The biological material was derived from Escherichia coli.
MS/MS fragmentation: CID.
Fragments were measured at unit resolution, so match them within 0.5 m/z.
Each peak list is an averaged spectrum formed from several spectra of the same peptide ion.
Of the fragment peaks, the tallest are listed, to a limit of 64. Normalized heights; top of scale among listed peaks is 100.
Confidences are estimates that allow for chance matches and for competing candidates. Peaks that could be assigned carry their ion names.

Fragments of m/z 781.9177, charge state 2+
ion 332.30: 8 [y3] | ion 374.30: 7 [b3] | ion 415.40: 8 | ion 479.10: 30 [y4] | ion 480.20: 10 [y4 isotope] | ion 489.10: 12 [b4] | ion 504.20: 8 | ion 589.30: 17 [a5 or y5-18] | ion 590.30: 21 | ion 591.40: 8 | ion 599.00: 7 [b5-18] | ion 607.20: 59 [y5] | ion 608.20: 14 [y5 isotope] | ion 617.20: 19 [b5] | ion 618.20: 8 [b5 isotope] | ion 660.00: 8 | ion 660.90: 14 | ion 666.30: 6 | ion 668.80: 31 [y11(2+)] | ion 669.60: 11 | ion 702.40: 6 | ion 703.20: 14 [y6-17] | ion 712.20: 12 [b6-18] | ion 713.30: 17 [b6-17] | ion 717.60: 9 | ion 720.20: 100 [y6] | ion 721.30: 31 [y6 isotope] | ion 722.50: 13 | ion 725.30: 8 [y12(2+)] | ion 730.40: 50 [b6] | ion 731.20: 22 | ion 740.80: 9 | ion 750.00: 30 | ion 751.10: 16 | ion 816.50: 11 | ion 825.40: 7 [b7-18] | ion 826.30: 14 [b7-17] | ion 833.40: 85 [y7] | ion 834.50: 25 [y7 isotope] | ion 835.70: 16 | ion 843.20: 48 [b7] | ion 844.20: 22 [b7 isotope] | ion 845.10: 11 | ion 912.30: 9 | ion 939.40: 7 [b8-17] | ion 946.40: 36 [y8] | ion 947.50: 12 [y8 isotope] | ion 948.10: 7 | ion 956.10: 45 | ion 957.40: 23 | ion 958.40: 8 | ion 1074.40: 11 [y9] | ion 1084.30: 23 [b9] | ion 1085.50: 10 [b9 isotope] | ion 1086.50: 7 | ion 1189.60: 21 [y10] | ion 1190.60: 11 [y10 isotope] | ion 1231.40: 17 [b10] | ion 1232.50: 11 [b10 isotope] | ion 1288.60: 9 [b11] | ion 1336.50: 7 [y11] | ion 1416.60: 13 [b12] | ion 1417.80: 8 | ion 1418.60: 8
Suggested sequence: LIM[Oxidation]DQIILQM[Oxidation]GQK (prob. 99%)
PTMs: oxidation on M3 and oxidation on M10; Molecular formula: C67H119N17O21S2; Share of listed intensity explained: 71%; Bond coverage: 12 of 12; Protein match: Chaperone SurA (surA, P0ABZ6); Protein's organism: Escherichia coli; Order not fixed by the main ion series: none